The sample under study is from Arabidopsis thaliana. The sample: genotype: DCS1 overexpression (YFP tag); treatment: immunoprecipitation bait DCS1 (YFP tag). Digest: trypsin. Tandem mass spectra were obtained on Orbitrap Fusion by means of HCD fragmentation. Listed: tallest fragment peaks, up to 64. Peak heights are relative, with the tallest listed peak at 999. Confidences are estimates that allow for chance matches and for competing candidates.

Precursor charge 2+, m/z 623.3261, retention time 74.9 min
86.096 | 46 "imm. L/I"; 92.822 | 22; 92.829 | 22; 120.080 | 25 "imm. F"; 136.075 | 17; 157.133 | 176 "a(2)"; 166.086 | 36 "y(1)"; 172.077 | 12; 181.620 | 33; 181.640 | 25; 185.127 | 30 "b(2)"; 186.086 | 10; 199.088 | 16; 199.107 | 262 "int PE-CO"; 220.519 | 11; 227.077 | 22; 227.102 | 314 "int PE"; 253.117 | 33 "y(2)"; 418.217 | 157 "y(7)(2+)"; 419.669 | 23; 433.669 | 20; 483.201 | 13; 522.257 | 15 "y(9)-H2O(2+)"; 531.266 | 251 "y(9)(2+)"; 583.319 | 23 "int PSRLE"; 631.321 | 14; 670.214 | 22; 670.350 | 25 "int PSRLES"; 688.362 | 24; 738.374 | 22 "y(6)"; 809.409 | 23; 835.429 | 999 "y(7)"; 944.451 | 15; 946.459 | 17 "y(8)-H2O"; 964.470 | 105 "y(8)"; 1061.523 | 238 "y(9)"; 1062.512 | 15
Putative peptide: AIPEPSRLESF 0.99
Monoisotopic mass: 1244.6401 Da
Precursor error: -2.0 ppm
Share of listed intensity explained: 89%
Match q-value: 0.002
Residues the ladder does not order: A1-I2, S6-E9